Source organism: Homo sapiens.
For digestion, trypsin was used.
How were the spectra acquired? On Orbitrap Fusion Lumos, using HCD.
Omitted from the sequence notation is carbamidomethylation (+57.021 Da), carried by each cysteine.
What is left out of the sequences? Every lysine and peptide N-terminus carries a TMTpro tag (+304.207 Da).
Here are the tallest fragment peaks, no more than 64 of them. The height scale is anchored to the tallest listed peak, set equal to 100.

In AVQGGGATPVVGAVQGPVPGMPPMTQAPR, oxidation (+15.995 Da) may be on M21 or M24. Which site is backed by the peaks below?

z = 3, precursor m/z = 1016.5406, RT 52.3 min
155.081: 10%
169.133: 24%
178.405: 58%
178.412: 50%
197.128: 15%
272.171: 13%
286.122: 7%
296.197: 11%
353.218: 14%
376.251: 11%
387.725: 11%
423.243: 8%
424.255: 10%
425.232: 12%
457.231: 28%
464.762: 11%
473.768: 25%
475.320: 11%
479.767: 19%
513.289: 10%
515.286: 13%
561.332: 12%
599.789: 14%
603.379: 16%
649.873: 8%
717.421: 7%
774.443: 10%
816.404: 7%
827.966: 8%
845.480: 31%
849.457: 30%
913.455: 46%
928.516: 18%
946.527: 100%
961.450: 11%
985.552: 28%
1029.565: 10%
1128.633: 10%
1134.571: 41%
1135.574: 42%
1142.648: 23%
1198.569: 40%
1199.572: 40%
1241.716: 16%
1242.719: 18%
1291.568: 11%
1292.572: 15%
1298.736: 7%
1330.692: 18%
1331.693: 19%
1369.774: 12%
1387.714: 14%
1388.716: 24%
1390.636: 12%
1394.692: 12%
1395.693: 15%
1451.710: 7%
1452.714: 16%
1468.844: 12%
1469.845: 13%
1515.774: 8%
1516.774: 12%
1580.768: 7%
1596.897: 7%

M24 is the site: AVQGGGATPVVGAVQGPVPGMPPM(ox)TQAPR. Judged by y8++ at 457.231, y7+ at 816.404 and y8+ at 913.455, the fit is to M24 and not to M21.

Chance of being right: 99%
Peak identities: b8+ = 946.527; y8+ = 913.455; y11-CH4SO+ 13C = 1135.574; y11-CH4SO+ = 1134.571; y11+ 13C = 1199.572; y11+ = 1198.569; b7+ = 845.480; y8-CH4SO+ = 849.457; y8++ = 457.231; b10+ = 1142.648; y13-CH4SO+ 13C = 1331.693; b8-H2O+ = 928.516; b11+ 13C = 1242.719; y13-CH4SO+ = 1330.692; b3+ = 603.379; b11+ = 1241.716; y13+ 13C = 1395.693; internal PVVG = 353.218; y11++ = 599.789; y14-CH4SO+ = 1387.714; y2+ = 272.171; b14+ 13C = 1469.845; y13+ = 1394.692; y8-CH4SO++ = 425.232; y15-CH4SO+ 13C = 1516.774; b14+ = 1468.844; b13+ = 1369.774; b2+ = 475.320; internal PVV = 296.197; b1+ = 376.251; internal PVVGA = 424.255; b6+ = 774.443; y15-CH4SO+ = 1515.774; b5+ = 717.421; y14+ = 1451.710; internal PGM = 286.122; y7+ = 816.404; b12+ = 1298.736; b15+ = 1596.897